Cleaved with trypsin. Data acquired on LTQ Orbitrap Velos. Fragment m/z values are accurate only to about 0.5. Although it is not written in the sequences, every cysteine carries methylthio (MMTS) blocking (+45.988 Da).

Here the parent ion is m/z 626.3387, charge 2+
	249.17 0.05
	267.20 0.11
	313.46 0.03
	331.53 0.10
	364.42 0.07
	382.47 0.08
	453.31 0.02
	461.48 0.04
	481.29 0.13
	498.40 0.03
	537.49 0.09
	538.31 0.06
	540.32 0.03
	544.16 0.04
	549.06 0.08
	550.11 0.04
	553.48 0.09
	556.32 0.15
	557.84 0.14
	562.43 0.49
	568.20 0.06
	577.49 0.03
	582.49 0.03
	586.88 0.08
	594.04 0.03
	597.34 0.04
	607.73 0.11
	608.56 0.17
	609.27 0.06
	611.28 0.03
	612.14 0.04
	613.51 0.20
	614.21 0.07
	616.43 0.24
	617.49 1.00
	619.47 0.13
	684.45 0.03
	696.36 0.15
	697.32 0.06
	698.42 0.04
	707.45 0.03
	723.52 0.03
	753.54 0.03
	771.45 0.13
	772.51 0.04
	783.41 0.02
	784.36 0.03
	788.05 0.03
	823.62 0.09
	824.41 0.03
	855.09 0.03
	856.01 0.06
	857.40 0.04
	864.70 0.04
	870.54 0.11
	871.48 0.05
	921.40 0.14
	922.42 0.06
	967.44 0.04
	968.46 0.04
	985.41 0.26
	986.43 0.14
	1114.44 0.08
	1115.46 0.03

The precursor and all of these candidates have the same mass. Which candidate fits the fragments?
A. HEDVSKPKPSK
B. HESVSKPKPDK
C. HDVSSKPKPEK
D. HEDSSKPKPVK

HEDVSKPKPSK, candidate A.

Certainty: confident, 99%
Assignments: 249.17 = b2-H2O; 267.20 = b2; 453.31 = a4; 481.29 = b4; 553.48 = b10(2+); 556.32 = y5; 557.84 = y10(2+); 568.20 = b5; 617.49 = precursor-H2O(2+); 684.45 = y6; 696.36 = b6; 697.32 = b6 13C; 753.54 = y7-H2O; 771.45 = y7; 772.51 = y7 13C; 870.54 = y8; 871.48 = y8 13C; 921.40 = b8; 922.42 = b8 13C; 968.46 = y9-NH3; 985.41 = y9; 986.43 = y9 13C; 1114.44 = y10; 1115.46 = y10 13C